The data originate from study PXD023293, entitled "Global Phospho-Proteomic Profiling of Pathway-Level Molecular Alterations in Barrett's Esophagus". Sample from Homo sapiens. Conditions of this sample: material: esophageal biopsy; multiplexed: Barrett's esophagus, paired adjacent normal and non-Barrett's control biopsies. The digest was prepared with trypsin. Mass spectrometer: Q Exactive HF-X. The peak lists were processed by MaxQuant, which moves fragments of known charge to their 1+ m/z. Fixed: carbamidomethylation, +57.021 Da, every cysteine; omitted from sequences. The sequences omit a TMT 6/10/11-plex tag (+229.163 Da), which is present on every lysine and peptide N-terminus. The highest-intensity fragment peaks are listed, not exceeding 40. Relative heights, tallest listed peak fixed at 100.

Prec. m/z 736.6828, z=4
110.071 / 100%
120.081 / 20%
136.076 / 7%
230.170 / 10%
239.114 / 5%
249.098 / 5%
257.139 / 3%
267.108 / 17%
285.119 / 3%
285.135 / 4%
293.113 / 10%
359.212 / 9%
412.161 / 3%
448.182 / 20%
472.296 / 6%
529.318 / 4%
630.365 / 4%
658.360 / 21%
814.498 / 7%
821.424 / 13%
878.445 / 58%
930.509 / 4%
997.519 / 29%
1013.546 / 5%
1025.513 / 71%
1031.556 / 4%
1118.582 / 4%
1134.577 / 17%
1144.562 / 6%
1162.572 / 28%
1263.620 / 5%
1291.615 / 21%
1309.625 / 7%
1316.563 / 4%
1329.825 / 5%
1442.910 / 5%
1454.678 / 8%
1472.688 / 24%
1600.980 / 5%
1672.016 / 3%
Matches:
1. VIDGTSGATLQASALSAKPGGQVK 0.90
Monoisotopic mass: 2942.7009 Da
Precursor mass error: +0.4 ppm
Explained intensity: 8%
Backbone bonds with an ion: 7 of 23
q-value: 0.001
Organism: Homo sapiens
Measured neutral mass: 2942.702 Da
Residues whose order the peaks leave open: V1-A8, L10-Q11, S13-A14, S16-K18, P19-K24
Assigned peaks: 230.170 = tag ion; 814.498 = y6; 1013.546 = b9-H2O; 1329.825 = y9; 1442.910 = y10; 1600.980 = y12; 1031.556 = b9; 930.509 = b8; 1672.016 = y13